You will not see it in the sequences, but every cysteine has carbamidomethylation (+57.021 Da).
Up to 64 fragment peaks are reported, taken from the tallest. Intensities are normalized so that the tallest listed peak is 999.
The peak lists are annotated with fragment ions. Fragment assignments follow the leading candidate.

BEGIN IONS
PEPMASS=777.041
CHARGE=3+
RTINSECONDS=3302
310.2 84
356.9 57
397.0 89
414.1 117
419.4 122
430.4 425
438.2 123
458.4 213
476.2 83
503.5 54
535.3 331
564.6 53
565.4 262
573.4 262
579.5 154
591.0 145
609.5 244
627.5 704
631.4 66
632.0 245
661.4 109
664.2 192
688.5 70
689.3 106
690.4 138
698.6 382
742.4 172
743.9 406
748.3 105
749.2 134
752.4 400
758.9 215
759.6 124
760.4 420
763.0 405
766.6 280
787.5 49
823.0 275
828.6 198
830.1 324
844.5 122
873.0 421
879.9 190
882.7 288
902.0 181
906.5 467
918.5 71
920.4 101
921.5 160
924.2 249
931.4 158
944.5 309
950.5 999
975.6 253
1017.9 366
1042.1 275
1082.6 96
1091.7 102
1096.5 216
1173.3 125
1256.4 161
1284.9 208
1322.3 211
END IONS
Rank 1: none found
Measured neutral mass: 2328.101 Da

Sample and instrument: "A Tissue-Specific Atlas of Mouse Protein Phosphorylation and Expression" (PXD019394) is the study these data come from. The sample is from Mus musculus. Experimental condition: run type: fraction series; material: testis; extract: phosphopeptides, SCX-IMAC enrichment; fraction: 10. Proteolysis was carried out with trypsin. Instrument: LTQ Orbitrap (fragmentation by CID). Expect fragment mass errors of up to 0.5 m/z.